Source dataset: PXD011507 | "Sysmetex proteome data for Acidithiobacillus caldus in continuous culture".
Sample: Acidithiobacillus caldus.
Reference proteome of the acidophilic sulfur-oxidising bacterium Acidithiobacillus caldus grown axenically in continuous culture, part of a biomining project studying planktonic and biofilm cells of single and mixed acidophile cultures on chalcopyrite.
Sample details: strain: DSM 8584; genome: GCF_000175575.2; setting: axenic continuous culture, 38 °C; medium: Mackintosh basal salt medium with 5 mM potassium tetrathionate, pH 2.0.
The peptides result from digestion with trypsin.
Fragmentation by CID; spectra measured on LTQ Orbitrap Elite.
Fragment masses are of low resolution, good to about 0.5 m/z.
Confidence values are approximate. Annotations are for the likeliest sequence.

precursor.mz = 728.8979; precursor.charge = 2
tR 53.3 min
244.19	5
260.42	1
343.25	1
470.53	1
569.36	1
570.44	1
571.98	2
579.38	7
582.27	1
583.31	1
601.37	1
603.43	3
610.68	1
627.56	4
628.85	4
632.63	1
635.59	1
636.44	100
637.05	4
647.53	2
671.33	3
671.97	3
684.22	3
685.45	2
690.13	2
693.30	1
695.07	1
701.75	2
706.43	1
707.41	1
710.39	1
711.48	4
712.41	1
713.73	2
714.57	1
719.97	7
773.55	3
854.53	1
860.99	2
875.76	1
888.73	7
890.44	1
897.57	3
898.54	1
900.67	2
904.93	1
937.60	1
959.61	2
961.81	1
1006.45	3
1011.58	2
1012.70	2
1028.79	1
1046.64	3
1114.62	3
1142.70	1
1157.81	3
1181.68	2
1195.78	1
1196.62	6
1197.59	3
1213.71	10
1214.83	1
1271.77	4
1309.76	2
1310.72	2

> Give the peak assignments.
y2 = 244.19, y5 = 603.43, y7 = 773.55, y10 = 1046.64, y12 = 1271.77, y12^2 = 636.44, y13^2 = 671.97, b7 = 684.22, b11 = 1114.62, b12 = 1213.71, y11-NH3 = 1157.81, y12-H2O^2 = 627.56, b12-NH3 = 1196.62, p-H2O^2 = 719.97, b12-NH3 13C = 1197.59, b12 13C = 1214.83

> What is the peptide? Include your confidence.
NAPQSADGLFLVPK
Conf.: confident

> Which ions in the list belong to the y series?
y2, y5, y7, y10, y12 and y13.

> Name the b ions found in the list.
b7, b11 and b12.